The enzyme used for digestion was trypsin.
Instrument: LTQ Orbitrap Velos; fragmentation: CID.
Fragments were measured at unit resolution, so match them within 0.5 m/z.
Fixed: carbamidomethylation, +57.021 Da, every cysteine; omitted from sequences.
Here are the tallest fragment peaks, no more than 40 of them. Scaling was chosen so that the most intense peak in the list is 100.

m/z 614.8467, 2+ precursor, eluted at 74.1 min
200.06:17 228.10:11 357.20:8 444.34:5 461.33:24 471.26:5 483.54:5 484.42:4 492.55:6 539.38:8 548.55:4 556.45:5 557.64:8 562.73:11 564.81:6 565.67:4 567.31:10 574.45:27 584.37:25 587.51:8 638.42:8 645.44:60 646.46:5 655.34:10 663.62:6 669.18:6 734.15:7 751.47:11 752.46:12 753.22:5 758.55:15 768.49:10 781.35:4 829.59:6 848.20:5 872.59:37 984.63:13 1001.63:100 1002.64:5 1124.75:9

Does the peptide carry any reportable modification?
No reportable modification.

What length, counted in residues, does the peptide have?
Peptide length = 11 residues.

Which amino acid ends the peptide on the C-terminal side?
Lysine, K.

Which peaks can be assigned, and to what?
[(1001.63, "y9"), (645.44, "y6"), (872.59, "y8"), (574.45, "y5"), (584.37, "b5"), (461.33, "y4"), (200.06, "a2"), (758.55, "y7"), (984.63, "y9-NH3"), (228.10, "b2"), (751.47, "b7-NH3"), (567.31, "b5-NH3"), (768.49, "b7"), (655.34, "b6"), (357.20, "b3"), (638.42, "b6-NH3"), (1002.64, "y9 13C"), (471.26, "b4"), (444.34, "y4-NH3"), (646.46, "y6 13C")]

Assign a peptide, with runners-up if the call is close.
NIENLAINSLK
Posterior probability: 0.99